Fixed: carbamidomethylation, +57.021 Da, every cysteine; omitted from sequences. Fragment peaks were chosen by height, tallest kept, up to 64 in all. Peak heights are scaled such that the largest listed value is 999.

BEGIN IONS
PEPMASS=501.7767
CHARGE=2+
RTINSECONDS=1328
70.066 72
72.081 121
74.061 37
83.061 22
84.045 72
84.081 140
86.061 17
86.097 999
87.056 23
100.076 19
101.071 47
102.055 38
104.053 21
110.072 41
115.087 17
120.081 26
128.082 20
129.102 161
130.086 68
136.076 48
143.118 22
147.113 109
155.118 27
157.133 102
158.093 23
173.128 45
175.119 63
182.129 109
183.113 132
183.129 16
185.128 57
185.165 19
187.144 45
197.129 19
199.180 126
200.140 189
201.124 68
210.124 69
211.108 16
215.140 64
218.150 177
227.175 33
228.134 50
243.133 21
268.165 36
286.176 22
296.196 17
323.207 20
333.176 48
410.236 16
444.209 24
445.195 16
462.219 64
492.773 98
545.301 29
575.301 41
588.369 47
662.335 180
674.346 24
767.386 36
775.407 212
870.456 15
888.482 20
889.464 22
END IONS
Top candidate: QVISIEDAK, probability 99%
Calculated mass: 1001.5393 Da; Precursor error: -0.5 ppm; Intensity explained: 64%; Bonds covered: 7 of 8; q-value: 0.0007; Organism: Anaerostipes caccae; Residues whose order the peaks leave open: Q1-V2
Peaks accounted for: imm(V) at 72.081, imm(E-H2O) at 84.045, imm(K-NH3) at 84.081, imm(L/I) at 86.097, a_1+ at 101.071, imm(E) at 102.055, y_1-H2O+ at 129.102, y_1-NH3+ at 130.086, y_1+ at 147.113, a_2+ at 200.140, y_2-NH3+ at 201.124, b_2-H2O+ at 210.124, b_2-NH3+ at 211.108, internal IE-CO at 215.140, y_2+ at 218.150, b_2+ at 228.134, internal IE at 243.133, b_3-H2O+ at 323.207, y_3+ at 333.176, b_4-H2O+ at 410.236, y_4-H2O+ at 444.209, y_4-NH3+ at 445.195, y_4+ at 462.219, parent-H2O++ at 492.773, y_5+ at 575.301, y_6+ at 662.335, b_7-H2O+ at 767.386

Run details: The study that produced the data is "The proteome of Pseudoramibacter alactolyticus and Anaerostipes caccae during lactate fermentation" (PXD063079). Species listed for the study: Anaerostipes caccae and Pseudoramibacter alactolyticus. Experimental condition: material: cells; time: mid-exponential phase. The digest was prepared with trypsin. Acquisition: HCD on Q Exactive.